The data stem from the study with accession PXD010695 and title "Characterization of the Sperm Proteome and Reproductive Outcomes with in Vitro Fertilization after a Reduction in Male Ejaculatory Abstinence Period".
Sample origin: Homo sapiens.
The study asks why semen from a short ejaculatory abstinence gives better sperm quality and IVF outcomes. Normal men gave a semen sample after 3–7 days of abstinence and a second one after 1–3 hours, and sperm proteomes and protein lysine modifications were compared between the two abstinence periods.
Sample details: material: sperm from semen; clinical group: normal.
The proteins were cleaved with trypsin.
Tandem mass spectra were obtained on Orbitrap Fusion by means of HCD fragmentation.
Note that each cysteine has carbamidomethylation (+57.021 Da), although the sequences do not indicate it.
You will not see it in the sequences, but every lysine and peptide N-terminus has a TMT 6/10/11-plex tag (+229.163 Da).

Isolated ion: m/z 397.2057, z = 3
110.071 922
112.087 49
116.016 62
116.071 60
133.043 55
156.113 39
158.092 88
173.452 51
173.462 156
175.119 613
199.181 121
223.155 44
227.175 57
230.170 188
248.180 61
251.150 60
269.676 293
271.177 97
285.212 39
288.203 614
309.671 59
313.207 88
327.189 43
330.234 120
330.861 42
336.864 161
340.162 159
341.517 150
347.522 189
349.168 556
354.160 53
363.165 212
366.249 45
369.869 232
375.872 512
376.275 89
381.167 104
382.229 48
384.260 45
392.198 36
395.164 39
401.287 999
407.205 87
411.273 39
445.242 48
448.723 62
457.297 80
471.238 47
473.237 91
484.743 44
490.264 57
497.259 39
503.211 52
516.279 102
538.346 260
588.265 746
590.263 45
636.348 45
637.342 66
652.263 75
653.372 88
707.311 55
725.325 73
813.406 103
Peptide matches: {"M[+15.9949]CDHLIR": "99%"}
Modified residues: oxidation on M1
Elemental formula: C46[13C]4H85N14[15N]O14S2
Calculated mass: 1188.5946 Da
Bonds covered: 6 of 6
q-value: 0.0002
Source protein: Lipopolysaccharide-responsive and beige-like anchor protein (LRBA, P50851)
Position in protein: 1934-1940
Stretches of unproven order: none
Fragment ions: y1 175.119, y2 288.203, y3 401.287, y4 538.346, y4^2 269.676, y5 653.372, y5^2 327.189, y6 813.406, y6^2 407.205, b3 652.263, b4^2 395.164, y1-17 158.092, y2-17 271.177, y3-17 384.260, y5-17 636.348, b2-64 473.237, b3-64 588.265, b4-64 725.325, parent-64^3 375.872, LI-28 internal 199.181, HL-28 internal 223.155, LI internal 227.175, HL internal 251.150, immonium H 110.071, immonium R-17 112.087, immonium C(cam) 133.043, intact tag 230.170